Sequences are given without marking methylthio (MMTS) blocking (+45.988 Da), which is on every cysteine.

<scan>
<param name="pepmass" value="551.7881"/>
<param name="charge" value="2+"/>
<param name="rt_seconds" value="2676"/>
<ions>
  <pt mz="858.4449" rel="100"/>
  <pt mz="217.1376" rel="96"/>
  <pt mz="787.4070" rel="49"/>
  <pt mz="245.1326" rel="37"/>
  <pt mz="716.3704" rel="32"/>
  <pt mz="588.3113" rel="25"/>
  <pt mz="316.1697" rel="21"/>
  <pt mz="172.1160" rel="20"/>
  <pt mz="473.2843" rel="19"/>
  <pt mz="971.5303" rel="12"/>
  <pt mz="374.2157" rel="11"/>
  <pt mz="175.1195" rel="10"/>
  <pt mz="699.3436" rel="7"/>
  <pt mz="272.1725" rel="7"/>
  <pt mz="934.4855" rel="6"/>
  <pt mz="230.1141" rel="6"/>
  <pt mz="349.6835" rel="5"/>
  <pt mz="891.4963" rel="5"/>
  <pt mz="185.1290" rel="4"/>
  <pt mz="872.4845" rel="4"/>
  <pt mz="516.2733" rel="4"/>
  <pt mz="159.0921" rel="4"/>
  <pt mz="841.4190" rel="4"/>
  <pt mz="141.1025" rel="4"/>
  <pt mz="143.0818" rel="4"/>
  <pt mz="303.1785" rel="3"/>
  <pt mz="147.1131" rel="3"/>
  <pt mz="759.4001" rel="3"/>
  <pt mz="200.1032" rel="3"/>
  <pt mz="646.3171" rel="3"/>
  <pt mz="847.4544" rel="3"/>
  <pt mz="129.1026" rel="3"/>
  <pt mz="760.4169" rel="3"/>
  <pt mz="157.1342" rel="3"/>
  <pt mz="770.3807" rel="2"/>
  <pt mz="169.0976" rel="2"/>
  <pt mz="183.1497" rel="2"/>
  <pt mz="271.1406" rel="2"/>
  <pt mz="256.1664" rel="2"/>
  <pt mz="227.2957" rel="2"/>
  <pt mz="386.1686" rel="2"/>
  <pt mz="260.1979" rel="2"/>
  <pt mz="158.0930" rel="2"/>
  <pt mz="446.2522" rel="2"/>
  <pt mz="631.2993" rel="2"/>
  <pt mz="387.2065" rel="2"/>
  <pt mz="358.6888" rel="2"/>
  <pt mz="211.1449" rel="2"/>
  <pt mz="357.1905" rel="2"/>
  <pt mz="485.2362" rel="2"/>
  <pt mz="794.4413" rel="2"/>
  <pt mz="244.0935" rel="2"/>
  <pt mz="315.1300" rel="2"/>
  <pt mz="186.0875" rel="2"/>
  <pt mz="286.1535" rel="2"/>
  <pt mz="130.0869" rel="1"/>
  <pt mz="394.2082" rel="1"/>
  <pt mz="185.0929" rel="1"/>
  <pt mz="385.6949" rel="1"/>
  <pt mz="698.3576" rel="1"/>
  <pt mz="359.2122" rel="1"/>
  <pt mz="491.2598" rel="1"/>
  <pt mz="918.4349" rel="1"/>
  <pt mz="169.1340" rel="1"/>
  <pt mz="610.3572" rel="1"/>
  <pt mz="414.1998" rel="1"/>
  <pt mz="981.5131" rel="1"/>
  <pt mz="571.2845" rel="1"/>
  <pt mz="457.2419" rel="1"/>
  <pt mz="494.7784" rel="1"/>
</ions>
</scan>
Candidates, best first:
1. MLAAQDVAQR (confidence 0.99)
Mods: none; Elemental formula: C45H79N15O15S; Share of listed intensity explained: 81%; Bonds covered: 9 of 9; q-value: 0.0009; Specificity: one end was not made by the enzyme; Order not shown by the fragments: none
What each peak is: int. AA (143.0818); int. LA-CO (157.1342); y_1-NH3 (158.0930); y_1 (175.1195); int. LA (185.1290); int. AQ (200.1032); a_2 (217.1376); int. QD (244.0935); b_2 (245.1326); int. LAA (256.1664); int. AAQ (271.1406); y_2-NH3 (286.1535); y_2 (303.1785); int. AQD (315.1300); b_3 (316.1697); y_6-H2O++ (349.6835); y_3-NH3 (357.1905); y_6++ (358.6888); a_4 (359.2122); y_3 (374.2157); y_7-NH3++ (385.6949); int. AAQD (386.1686); b_4 (387.2065); y_7++ (394.2082); int. AQDV (414.1998); y_4 (473.2843); y_5-NH3 (571.2845); y_5 (588.3113); y_6-H2O (698.3576); y_6-NH3 (699.3436); y_6 (716.3704); y_7-NH3 (770.3807); y_7 (787.4070); y_8-NH3 (841.4190); y_8 (858.4449); y_9 (971.5303)

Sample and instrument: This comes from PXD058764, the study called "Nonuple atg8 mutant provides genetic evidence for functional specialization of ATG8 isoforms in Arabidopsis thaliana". Derived from Arabidopsis thaliana. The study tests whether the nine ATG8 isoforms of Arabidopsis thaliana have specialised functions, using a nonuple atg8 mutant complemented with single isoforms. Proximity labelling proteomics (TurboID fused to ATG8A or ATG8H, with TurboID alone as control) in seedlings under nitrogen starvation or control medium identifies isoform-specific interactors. Conditions of this sample: strain: Col-0; material: seedlings, 7-day-old; extract: streptavidin pull-down of biotinylated proteins, on-bead trypsin digest. For digestion, trypsin was used. The measurements used Orbitrap Exploris 480 as the mass spectrometer and HCD for fragmentation.